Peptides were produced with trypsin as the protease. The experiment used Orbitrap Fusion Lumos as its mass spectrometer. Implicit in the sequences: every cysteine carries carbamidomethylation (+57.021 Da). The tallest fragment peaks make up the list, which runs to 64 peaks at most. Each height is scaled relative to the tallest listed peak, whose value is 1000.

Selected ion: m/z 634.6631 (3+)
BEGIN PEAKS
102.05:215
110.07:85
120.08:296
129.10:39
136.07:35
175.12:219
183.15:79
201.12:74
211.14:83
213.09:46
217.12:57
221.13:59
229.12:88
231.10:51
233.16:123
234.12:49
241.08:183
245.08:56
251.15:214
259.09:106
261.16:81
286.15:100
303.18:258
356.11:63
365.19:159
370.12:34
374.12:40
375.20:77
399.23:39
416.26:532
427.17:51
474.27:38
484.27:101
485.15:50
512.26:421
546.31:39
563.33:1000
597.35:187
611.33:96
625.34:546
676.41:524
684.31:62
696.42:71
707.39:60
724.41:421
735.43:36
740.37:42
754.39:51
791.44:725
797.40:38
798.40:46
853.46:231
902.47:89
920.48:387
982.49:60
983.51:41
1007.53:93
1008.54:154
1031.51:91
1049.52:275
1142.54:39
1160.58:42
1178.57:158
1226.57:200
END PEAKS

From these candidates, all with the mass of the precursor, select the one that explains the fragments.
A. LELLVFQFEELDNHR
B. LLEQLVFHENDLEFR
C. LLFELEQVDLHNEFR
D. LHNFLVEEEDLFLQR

The answer is D. Series b and y, matched ions: 1 for A, 3 for B, 1 for C and 17 for D.

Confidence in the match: very high, 99%
Matched peaks:
ion	m/z
y4	563.33
y6	791.44
b5	625.34
y3	416.26
y5	676.41
b6	724.41
b4	512.26
y7	920.48
Imm-F	120.08
y8	1049.52
y2	303.18
b7	853.46
y1	175.12
Imm-E	102.05
b2	251.15
b10	1226.57
a5	597.35
int. EE-H2O	241.08
b3	365.19
y9	1178.57
int. FL-CO	233.16
int. EE	259.09
a4	484.27
y2-NH3	286.15
y8-H2O	1031.51
y7-H2O	902.47
int. VE	229.12
Imm-H	110.07
int. FL	261.16
int. NFL	375.20
int. VE-CO	201.12
a6	696.42
int. EED-H2O	356.11
b8	982.49
int. ED	245.08
int. EE-CO	231.10
int. EED	374.12
y3-NH3	399.23
int. NFLV	474.27